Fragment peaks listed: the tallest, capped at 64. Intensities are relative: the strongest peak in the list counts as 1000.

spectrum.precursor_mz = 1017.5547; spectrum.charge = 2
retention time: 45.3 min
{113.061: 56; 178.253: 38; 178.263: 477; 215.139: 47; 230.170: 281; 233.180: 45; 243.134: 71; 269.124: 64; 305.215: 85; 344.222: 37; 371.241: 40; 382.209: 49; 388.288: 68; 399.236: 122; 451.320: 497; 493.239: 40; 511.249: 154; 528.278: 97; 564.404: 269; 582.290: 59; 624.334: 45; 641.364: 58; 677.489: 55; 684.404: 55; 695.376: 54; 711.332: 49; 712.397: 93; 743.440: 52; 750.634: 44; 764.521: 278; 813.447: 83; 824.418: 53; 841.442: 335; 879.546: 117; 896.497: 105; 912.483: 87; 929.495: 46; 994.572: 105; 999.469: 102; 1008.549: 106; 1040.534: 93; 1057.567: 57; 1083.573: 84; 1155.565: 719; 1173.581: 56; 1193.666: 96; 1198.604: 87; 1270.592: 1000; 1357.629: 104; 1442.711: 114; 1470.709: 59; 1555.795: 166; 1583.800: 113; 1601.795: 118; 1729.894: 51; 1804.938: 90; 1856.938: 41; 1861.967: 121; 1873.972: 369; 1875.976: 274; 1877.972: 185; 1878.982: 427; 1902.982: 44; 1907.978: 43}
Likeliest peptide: IERELAEAQDDSILK(tmtpro) (confidence 99%)
Mods: a TMTpro tag on K15
Formula: C81[13C]7H149N21[15N]2O31
Monoisotopic mass: 2033.0965 Da
Mass error: -0.8 ppm
Share of listed intensity explained: 61%
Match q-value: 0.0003
Protein's organism: Mus musculus
Precursor neutral mass: 2033.095 Da
Annotated peaks:
451.320,y1
564.404,y2
677.489,y3
764.521,y4
879.546,y5
994.572,y6
1193.666,y8
896.497,y13²⁺
243.134,b2
399.236,b3
528.278,b4
641.364,b5
712.397,b6
841.442,b7
912.483,b8
1040.534,b9
1155.565,b10
1270.592,b11
1357.629,b12
1470.709,b13
1583.800,b14
382.209,b3-NH3
511.249,b4-NH3
624.334,b5-NH3
695.376,b6-NH3
824.418,b7-NH3
215.139,a2
371.241,a3
684.404,a6
813.447,a7
1442.711,a13
1555.795,a14
1008.549,precursor-H2O²⁺
305.215,tag ion

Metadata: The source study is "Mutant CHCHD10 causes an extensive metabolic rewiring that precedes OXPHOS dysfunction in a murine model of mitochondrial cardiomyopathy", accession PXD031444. Sample from Mus musculus. Proteins were cut into peptides with trypsin. Instrument: Orbitrap Fusion Lumos, HCD.